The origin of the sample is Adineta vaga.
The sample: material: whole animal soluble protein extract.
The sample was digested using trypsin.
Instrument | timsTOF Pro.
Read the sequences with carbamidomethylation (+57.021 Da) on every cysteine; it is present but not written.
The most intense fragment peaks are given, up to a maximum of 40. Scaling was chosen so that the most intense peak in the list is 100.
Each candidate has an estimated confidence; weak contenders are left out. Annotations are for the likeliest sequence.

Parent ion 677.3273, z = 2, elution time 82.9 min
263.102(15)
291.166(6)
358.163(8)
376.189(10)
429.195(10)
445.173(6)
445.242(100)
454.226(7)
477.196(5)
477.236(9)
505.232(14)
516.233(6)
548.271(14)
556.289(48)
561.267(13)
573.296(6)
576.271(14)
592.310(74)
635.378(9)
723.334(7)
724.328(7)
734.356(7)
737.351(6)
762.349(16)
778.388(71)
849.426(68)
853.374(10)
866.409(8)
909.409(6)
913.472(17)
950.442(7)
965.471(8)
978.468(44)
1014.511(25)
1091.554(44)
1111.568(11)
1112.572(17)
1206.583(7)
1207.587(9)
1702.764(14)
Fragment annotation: 291.17 y3; 445.24 y5; 592.31 y6; 778.39 y7; 849.43 y8; 978.47 y9; 1091.55 y10; 1206.58 y11; 263.10 b2; 376.19 b3; 505.23 b4; 576.27 b5; 762.35 b6; 909.41 b7; 477.24 a4; 548.27 a5; 734.36 a6; 358.16 int. DLE; 1207.59 y11 isotope
Hits:
1) FDLEAWFPGSGK - near certain
Mods: none
Formula: C65H88N14O18
Explained intensity: 68%
Backbone bonds with an ion: 8 of 11
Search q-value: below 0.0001
Neutral mass: 1352.640 Da
Order not fixed by the main ion series: P8-G9, S10-K12